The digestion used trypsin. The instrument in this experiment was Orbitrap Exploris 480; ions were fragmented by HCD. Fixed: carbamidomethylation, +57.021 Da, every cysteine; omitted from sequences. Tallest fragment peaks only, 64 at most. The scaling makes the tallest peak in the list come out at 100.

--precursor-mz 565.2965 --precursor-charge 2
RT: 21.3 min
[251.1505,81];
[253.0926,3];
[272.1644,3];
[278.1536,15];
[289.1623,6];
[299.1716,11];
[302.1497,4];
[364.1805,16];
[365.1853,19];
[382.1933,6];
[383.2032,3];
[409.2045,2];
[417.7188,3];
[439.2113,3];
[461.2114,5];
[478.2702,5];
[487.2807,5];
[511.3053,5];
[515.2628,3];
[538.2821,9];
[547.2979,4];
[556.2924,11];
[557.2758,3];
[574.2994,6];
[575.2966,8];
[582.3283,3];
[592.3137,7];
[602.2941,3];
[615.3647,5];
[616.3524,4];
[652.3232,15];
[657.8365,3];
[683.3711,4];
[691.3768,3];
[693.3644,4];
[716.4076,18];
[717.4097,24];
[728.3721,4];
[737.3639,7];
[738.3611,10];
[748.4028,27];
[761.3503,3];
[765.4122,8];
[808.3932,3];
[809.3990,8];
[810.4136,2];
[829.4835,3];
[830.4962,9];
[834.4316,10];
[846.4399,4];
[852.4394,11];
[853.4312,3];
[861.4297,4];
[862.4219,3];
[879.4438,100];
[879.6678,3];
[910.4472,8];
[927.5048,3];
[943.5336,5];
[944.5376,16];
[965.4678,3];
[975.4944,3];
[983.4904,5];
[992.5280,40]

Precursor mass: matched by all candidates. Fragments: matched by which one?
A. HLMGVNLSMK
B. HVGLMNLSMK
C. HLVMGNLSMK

Candidate A, HLMGVNLSMK.

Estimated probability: 0.99
Matched peaks:
251.1505: b(2)
278.1536: y(2)
364.1805: b(3)-18
365.1853: y(3)
382.1933: b(3)
383.2032: b(7)^2
417.7188: b(8)-18^2
439.2113: b(4)
478.2702: y(4)
538.2821: b(5)
556.2924: p-18^2
574.2994: y(5)-18
592.3137: y(5)
652.3232: b(6)
691.3768: y(6)
748.4028: y(7)
765.4122: b(7)
834.4316: b(8)-18
852.4394: b(8)
861.4297: y(8)-18
862.4219: y(8)-17
879.4438: y(8)
965.4678: b(9)-18
975.4944: y(9)-17
983.4904: b(9)
992.5280: y(9)